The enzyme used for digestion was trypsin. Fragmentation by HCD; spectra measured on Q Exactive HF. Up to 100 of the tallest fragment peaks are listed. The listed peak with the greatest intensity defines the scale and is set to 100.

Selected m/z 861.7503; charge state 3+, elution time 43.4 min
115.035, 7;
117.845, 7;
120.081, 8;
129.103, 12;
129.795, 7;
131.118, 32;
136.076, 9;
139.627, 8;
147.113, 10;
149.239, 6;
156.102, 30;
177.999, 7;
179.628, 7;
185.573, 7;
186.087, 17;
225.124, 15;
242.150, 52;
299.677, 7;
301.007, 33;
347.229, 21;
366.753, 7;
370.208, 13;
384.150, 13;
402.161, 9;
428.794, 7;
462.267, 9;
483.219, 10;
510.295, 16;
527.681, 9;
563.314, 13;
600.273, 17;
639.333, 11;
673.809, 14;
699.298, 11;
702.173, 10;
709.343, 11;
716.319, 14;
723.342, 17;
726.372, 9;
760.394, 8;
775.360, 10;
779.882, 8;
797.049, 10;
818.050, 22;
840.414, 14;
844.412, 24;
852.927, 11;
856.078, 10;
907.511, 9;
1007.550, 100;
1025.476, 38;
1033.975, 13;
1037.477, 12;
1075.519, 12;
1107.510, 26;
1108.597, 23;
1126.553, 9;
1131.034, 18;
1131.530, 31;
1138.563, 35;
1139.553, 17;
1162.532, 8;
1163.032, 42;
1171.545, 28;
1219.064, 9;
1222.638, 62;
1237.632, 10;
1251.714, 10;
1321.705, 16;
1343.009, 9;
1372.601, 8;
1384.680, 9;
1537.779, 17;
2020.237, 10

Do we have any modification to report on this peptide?
Yes (oxidation on M9 and lactylation on K18).

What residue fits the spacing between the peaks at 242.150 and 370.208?
The match is glutamine (Q): gap 128.058, residue mass 128.059.

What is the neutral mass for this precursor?
2582.229 Da, found by subtracting 1.00728 from the m/z and multiplying the difference by 3.

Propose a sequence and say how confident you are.
1. LQQFFNHHM(ox)FVLEQEEYK(lac)K (90%)

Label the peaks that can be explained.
[(242.150, "b2"), (1163.032, "y17-NH3++"), (1025.476, "y7"), (1138.563, "y8"), (1171.545, "y17++"), (1107.510, "y16++"), (844.412, "b13++"), (347.229, "y2"), (723.342, "b11++"), (600.273, "b9++"), (1139.553, "y17-CH4SO++"), (510.295, "y3"), (225.124, "b2-NH3"), (673.809, "b10++"), (840.414, "precursor-CH4SO+++"), (1033.975, "y15++"), (370.208, "b3"), (1075.519, "y16-CH4SO++"), (129.103, "y1-H2O"), (1037.477, "b16++"), (639.333, "y4"), (856.078, "precursor-NH3+++"), (147.113, "y1"), (1237.632, "y9"), (1219.064, "b18++"), (136.076, "imm Y"), (1162.532, "y17-H2O++"), (779.882, "b12++"), (120.081, "imm F")]

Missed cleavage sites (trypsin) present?
It has none.

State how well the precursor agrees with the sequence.
The theoretical m/z is 861.7494, which gives an error of +1.0 ppm.

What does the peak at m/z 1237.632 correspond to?
m/z 1237.632 is due to y9, that is, the last 9 residues (VLEQEEYKK), charge 1+.

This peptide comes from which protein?
Myosin heavy chain, muscle isoform X5 (LOC113201709, A0A9C6XQK9, Frankliniella occidentalis), residues 487 to 505; number of other genes with the same peptide: 1.